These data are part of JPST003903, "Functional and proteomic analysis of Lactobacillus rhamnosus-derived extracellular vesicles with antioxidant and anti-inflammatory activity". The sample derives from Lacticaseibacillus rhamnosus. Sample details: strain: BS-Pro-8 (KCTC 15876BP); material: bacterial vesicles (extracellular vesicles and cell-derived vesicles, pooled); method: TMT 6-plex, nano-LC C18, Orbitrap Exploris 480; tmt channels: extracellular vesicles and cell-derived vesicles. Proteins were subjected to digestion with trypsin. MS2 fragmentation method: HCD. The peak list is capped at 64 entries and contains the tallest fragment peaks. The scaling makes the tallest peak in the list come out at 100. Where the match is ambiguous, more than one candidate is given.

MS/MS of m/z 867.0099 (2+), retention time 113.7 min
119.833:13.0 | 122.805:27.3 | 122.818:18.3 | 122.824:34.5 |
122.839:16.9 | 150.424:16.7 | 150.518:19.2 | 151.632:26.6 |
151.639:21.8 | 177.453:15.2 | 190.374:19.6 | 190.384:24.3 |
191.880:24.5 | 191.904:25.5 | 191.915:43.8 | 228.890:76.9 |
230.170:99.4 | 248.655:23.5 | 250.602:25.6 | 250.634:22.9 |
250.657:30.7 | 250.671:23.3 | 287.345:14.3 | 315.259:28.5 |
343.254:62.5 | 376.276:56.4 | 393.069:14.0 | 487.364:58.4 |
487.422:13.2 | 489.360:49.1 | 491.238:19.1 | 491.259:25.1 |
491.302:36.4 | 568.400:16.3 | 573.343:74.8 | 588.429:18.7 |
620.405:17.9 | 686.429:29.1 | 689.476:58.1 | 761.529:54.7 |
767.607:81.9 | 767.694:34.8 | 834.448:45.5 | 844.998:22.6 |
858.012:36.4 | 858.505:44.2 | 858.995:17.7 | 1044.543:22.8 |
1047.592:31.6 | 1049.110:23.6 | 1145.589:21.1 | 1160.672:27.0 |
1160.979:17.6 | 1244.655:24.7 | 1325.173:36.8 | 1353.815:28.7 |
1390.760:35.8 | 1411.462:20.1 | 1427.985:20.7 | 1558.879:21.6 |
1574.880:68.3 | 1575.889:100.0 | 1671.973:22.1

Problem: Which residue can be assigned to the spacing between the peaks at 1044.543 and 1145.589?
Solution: A difference of 101.046 is observed; it matches threonine (T), residue mass 101.048.

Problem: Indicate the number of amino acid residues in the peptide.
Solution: Length: 11 residues.

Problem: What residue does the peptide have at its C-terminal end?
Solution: The residue is lysine (K).

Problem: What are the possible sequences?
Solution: (tmt)-LTEINEDTVLK(tmt)
Match confidence: very high
Competing matches: none found

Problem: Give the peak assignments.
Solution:
376.28: y1
489.36: y2
588.43: y3
689.48: y4
1047.59: y7
1160.67: y8
1390.76: y10
343.25: b1
573.34: b3
686.43: b4
1044.54: b7
1145.59: b8
1244.66: b9
315.26: a1
230.17: whole tag

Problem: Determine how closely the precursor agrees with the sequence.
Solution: Compared with the calculated m/z (867.0085), the error amounts to +1.6 ppm.

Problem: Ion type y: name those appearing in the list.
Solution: y1, y2, y3, y4, y7, y8 and y10.

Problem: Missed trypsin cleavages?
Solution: No, none.